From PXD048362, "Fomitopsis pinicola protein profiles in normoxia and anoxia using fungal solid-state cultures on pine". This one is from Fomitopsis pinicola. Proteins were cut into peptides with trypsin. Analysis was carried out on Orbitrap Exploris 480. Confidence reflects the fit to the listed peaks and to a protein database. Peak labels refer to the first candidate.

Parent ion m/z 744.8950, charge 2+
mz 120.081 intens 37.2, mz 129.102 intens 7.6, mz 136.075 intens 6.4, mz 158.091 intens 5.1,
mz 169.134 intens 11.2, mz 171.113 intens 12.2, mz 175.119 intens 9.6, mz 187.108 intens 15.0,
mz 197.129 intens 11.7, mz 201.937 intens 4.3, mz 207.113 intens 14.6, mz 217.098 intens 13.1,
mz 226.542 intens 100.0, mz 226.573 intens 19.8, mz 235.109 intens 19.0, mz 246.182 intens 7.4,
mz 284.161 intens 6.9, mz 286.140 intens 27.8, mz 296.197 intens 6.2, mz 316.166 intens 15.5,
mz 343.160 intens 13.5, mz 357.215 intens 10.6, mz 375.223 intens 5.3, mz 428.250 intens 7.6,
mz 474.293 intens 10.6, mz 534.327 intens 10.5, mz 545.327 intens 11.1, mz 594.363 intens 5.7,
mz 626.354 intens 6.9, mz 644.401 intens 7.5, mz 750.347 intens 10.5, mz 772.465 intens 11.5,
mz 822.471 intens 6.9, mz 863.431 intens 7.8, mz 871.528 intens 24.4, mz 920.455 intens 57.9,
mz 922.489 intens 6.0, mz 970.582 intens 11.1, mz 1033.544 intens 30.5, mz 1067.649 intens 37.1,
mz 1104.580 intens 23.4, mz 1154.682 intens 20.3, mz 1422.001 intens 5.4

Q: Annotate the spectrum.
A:
920.455 → y8
120.081 → imm. F
1033.544 → y9
286.140 → b3
1104.580 → y10
343.160 → int GDVA
171.113 → b2
750.347 → y6
175.119 → y1
863.431 → y7
626.354 → b7
158.091 → y1-NH3

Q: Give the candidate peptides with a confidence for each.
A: LGDVALGLFNQGER (very strong)

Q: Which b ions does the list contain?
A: b2, b3 and b7.